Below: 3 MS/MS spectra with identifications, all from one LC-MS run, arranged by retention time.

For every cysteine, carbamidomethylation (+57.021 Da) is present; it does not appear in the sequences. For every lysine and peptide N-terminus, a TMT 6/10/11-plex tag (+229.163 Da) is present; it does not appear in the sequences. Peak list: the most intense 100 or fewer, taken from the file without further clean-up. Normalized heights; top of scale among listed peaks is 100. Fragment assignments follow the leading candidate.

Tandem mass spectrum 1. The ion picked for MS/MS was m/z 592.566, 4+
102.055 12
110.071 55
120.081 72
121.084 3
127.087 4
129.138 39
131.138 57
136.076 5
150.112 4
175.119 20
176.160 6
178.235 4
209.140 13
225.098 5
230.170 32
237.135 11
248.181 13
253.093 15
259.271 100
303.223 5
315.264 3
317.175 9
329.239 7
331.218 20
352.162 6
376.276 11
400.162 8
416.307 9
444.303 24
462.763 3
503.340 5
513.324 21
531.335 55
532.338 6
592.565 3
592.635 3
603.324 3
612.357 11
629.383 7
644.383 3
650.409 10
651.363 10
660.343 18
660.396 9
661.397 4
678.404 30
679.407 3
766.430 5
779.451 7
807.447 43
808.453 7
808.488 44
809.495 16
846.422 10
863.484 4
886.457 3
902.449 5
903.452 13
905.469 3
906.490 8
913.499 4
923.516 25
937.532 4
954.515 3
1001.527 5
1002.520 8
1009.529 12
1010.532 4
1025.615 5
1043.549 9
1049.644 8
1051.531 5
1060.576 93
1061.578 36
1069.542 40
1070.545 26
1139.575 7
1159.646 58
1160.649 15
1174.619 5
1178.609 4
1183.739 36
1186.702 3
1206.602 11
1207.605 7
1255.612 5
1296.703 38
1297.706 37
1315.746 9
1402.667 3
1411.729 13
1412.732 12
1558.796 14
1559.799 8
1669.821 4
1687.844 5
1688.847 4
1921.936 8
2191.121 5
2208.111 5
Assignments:
| m/z | ion |
|---|---|
| 102.06 | Imm-E |
| 110.07 | Imm-H |
| 120.08 | Imm-F |
| 121.08 | Imm-F iso1 |
| 129.14 | reporter |
| 131.14 | reporter |
| 175.12 | y1 |
| 209.14 | int(HV-CO) |
| 225.10 | int(DH-CO) |
| 230.17 | cleaved tag |
| 237.14 | int(HV) |
| 253.09 | int(DH) |
| 303.22 | a1 |
| 331.22 | b1 |
| 352.16 | int(DHV) |
| 400.16 | int(FDH) |
| 416.31 | a2 |
| 444.30 | b2 |
| 503.34 | a3 |
| 513.32 | b3-H2O |
| 531.34 | b3 |
| 532.34 | b3 iso1 |
| 650.41 | a4 |
| 660.40 | b4-H2O |
| 661.40 | b4-H2O iso1 |
| 678.40 | b4 |
| 679.41 | b4 iso1 |
| 779.45 | a5 |
| 807.45 | b5 |
| 808.45 | b5 iso1 |
| 808.49 | y4 |
| 809.50 | y4 iso1 |
| 906.49 | y5-NH3 |
| 923.52 | y5 |
| 954.52 | b6 |
| 1043.55 | y6-NH3 |
| 1051.53 | b7-H2O |
| 1060.58 | y6 |
| 1061.58 | y6 iso1 |
| 1069.54 | b7 |
| 1070.55 | b7 iso1 |
| 1159.65 | y7 |
| 1160.65 | y7 iso1 |
| 1178.61 | a8 |
| 1206.60 | b8 |
| 1207.61 | b8 iso1 |
| 1296.70 | y8 |
| 1297.71 | y8 iso1 |
| 1411.73 | y9 |
| 1412.73 | y9 iso1 |
| 1558.80 | y10 |
| 1559.80 | y10 iso1 |
| 1669.82 | y11-H2O |
| 1687.84 | y11 |
| 1688.85 | y11 iso1 |
| 1921.94 | y13 |
| 2191.12 | b14 |
Likeliest peptide: TISFEFDHVHDFKER picked at isotope +2
Posterior probability: 99%
Modifications: only the fixed ones; Elemental formula: C103[13C]8H163N25[15N]2O30; Calculated mass: 2364.2268 Da; Bond coverage: 12 of 14; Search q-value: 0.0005; Order not shown by the fragments: F12-E14

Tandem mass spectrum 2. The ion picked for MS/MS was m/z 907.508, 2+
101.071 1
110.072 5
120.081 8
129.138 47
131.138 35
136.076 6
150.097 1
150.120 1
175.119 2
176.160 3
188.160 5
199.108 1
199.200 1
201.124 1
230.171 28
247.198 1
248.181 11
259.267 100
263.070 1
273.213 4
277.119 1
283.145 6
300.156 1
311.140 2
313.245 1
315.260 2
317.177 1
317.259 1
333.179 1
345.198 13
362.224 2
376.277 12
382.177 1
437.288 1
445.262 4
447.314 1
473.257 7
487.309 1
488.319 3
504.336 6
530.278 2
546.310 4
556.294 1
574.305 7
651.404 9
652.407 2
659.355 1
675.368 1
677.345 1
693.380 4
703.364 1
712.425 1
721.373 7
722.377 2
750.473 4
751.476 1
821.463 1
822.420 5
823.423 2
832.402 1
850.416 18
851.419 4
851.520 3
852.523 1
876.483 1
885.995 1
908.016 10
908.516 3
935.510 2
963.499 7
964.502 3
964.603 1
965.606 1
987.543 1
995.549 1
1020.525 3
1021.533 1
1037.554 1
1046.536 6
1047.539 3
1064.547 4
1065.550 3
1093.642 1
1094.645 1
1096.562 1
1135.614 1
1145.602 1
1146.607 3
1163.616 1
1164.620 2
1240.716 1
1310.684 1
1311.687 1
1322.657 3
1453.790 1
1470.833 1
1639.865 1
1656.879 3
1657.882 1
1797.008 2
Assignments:
| m/z | ion |
|---|---|
| 101.07 | Imm-Q |
| 120.08 | Imm-F |
| 129.14 | reporter |
| 131.14 | reporter |
| 230.17 | cleaved tag |
| 345.20 | b1 |
| 376.28 | y1 |
| 445.26 | a2 |
| 473.26 | b2 |
| 487.31 | y2-NH3 |
| 504.34 | y2 |
| 546.31 | a3 |
| 556.29 | b3-H2O |
| 574.31 | b3 |
| 651.40 | y3 |
| 652.41 | y3 iso1 |
| 693.38 | a4 |
| 703.36 | b4-H2O |
| 721.37 | b4 |
| 722.38 | b4 iso1 |
| 750.47 | y4 |
| 751.48 | y4 iso1 |
| 822.42 | a5 |
| 823.42 | a5 iso1 |
| 832.40 | b5-H2O |
| 850.42 | b5 |
| 851.42 | b5 iso1 |
| 851.52 | y5 |
| 852.52 | y5 iso1 |
| 935.51 | a6 |
| 963.50 | b6 |
| 964.50 | b6 iso1 |
| 964.60 | y6 |
| 965.61 | y6 iso1 |
| 1046.54 | b7-H2O |
| 1047.54 | b7-H2O iso1 |
| 1064.55 | b7 |
| 1065.55 | b7 iso1 |
| 1093.64 | y7 |
| 1094.65 | y7 iso1 |
| 1145.60 | b8-H2O |
| 1163.62 | b8 |
| 1240.72 | y8 |
| 1310.68 | b9 |
| 1311.69 | b9 iso1 |
Likeliest peptide: N[Deamidated]QTFELTVFQK
Posterior probability: 99%
Modifications: deamidation on N1; Elemental formula: C78[13C]8H134N16[15N]2O24; Calculated mass: 1813.0027 Da; Bond coverage: 10 of 10; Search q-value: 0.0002; Order not shown by the fragments: none

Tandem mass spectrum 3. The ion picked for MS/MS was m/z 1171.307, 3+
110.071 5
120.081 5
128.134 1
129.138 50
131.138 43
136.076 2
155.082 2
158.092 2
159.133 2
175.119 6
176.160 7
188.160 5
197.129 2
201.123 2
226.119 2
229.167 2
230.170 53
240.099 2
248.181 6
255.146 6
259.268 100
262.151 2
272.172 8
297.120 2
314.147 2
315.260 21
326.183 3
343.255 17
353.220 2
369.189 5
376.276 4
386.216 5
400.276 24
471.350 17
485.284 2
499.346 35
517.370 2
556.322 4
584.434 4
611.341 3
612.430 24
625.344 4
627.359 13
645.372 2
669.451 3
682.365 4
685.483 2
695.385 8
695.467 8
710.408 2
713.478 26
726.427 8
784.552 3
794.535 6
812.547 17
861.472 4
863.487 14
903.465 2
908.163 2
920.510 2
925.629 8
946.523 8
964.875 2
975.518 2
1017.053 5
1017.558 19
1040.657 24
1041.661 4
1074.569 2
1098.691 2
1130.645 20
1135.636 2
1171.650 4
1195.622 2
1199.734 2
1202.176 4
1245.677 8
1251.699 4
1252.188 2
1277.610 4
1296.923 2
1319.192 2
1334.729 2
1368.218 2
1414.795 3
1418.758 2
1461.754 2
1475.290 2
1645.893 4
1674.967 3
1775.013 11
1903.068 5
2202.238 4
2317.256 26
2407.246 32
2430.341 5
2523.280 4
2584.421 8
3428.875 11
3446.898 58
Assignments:
| m/z | ion |
|---|---|
| 110.07 | Imm-H |
| 128.13 | reporter |
| 129.14 | reporter |
| 131.14 | reporter |
| 158.09 | y1-NH3 |
| 175.12 | y1 |
| 201.12 | int(TV) |
| 230.17 | cleaved tag |
| 255.15 | y2-NH3 |
| 272.17 | y2 |
| 315.26 | a1 |
| 343.26 | b1 |
| 369.19 | y3-NH3 |
| 386.22 | y3 |
| 400.28 | b2 |
| 471.35 | a3 |
| 485.28 | y4 |
| 499.35 | b3 |
| 556.32 | y5 |
| 584.43 | a4 |
| 612.43 | b4 |
| 627.36 | y6 |
| 685.48 | a5 |
| 695.47 | b5-H2O |
| 713.48 | b5 |
| 726.43 | y7 |
| 784.55 | a6 |
| 794.54 | b6-H2O |
| 812.55 | b6 |
| 863.49 | y8 |
| 925.63 | b7 |
| 946.52 | y9-CH4SO |
| 1017.56 | y10-CH4SO |
| 1040.66 | b8 |
| 1041.66 | b8 iso1 |
| 1130.65 | y11-CH4SO |
| 1245.68 | y12-CH4SO |
| 1414.80 | b12 |
| 1775.01 | y15-CH4SO |
| 2202.24 | b17 |
| 2317.26 | b18 |
| 2407.25 | y21-CH4SO |
| 2430.34 | b19 |
| 2584.42 | b21-CH4SO |
Likeliest peptide: IGVLTVLN[Deamidated]GTTDEETAKDIAM[Oxidation]HVAAVNPR picked at isotope +1
Posterior probability: 90%
Modifications: deamidation on N8 and oxidation on M21; Elemental formula: C146[13C]8H258N38[15N]2O50S; Calculated mass: 3509.8805 Da; Bond coverage: 20 of 28; Order not shown by the fragments: G9-D12, E13-K17, A20-M21

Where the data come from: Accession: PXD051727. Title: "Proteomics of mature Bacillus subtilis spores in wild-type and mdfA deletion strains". The sample material stems from Bacillus subtilis PY79. Digestion of the proteins employed trypsin. The instrument used was Orbitrap Fusion.